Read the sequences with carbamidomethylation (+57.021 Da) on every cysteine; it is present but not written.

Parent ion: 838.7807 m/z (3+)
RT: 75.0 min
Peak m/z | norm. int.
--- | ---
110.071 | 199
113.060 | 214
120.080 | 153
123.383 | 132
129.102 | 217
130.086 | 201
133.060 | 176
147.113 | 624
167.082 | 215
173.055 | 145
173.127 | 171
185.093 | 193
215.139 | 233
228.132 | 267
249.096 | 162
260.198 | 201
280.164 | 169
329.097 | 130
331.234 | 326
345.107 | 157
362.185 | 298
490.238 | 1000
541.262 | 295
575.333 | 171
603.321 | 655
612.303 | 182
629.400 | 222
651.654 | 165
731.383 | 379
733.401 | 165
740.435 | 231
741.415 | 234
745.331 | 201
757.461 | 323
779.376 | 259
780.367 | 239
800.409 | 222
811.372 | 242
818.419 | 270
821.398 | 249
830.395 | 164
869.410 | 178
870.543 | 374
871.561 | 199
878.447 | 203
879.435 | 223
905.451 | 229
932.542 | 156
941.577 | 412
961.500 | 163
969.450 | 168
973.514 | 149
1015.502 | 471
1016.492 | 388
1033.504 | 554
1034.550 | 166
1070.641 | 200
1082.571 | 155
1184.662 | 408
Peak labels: 110.071 imm(H), 129.102 y1-H2O+, 130.086 y1-NH3+, 147.113 y1+, 167.082 internal-PS-H2O, 185.093 internal-PS, 228.132 internal-LN, 249.096 b2+, 260.198 y2+, 331.234 y3+, 362.185 b3+, 490.238 b4+, 541.262 internal-PSLNE, 575.333 a5+, 603.321 b5+, 612.303 internal-PSLNEA, 629.400 y6+, 731.383 b6+, 740.435 y7-NH3+, 741.415 y14++, 757.461 y7+, 800.409 b7-H2O+, 818.419 b7+, 870.543 y8+, 879.435 b16++, 905.451 b8+, 941.577 y9+, 1015.502 b9-H2O+, 1016.492 b9-NH3+, 1033.504 b9+, 1070.641 y10+, 1184.662 y11+
Peptide call: [Gln->pyro-Glu]-QHLQIQSSQPSLNEAIQNLAAIK - 99%
Calculated mass: 2513.3238 Da
Precursor error: -1.4 ppm
Share of listed intensity explained: 68%
Cleavages seen: 17 of 22
Taxon: Homo sapiens
Neutral mass: 2513.320 Da

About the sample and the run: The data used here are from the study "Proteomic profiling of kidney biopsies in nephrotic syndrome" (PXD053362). This one is from Homo sapiens. Digestion protease: trypsin. Spectra were recorded on Orbitrap Exploris 480 using HCD fragmentation.